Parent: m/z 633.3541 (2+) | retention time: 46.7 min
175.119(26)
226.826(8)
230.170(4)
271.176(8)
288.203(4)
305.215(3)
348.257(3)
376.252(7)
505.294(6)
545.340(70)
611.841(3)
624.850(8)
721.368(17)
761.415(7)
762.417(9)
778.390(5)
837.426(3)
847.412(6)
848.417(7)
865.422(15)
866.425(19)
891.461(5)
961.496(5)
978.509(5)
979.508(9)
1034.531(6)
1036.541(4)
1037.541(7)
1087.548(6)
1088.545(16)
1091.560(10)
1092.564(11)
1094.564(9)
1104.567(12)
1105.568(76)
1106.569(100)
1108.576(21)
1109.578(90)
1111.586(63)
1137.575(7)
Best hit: [TMTpro]-AETDGSILR - 99%
Monoisotopic mass: 1264.6948 Da
Error: -0.9 ppm
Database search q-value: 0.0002
Taxon: Bdellovibrio bacteriovorus
Measured neutral mass: 1264.694 Da
Residues the ladder does not order: T3-D4
Labelled peaks:
- y1, 175.119
- y2-NH3, 271.176
- y2, 288.203
- intact tag, 305.215
- a1, 348.257
- b1, 376.252
- b2, 505.294
- y5, 545.340
- b4, 721.368
- y7, 761.415
- b5, 778.390
- a6, 837.426
- b6-H2O, 847.412
- b6, 865.422
- b7, 978.509

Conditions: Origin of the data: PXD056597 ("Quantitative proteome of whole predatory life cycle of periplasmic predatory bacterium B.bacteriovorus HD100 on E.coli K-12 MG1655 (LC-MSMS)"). The origin of the sample is Bdellovibrio bacteriovorus HD100. Conditions of this sample: strain: HD100 and K-12 MG1655; material: cell pellet; genotype: wild type; medium: Ca/HEPES buffer. Protease: trypsin. What were the spectra measured on? Orbitrap Fusion Lumos.